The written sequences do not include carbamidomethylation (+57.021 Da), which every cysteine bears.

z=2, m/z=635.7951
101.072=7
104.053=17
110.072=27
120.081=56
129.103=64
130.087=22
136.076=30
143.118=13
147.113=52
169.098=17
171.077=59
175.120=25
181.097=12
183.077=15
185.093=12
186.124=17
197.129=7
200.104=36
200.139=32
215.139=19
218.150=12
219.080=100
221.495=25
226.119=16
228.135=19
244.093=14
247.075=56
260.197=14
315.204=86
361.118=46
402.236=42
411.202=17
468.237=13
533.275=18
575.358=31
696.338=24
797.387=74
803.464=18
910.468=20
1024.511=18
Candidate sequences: {"DMNITYMSPAK": 0.99}
Calculated mass: 1269.5733 Da
Backbone bonds with an ion: 9 of 10
Precursor neutral mass: 1269.576 Da
Fragment matches: immonium M at 104.053; y1-H2O at 129.103; y1-NH3 at 130.087; immonium Y at 136.076; y1 at 147.113; int PA at 169.098; int SP at 185.093; int IT-H2O at 197.129; y2-H2O at 200.139; int IT at 215.139; y2 at 218.150; a2 at 219.080; int NI at 228.135; b2 at 247.075; y3 at 315.204; b3 at 361.118; y4 at 402.236; y5 at 533.275; y6 at 696.338; y7 at 797.387; y8 at 910.468; y9 at 1024.511

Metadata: Sampled organism(s): Homo sapiens. The sample: material: liver tissue; method: LC-MS/MS, Q Exactive HF. The peptide ions were fragmented by HCD.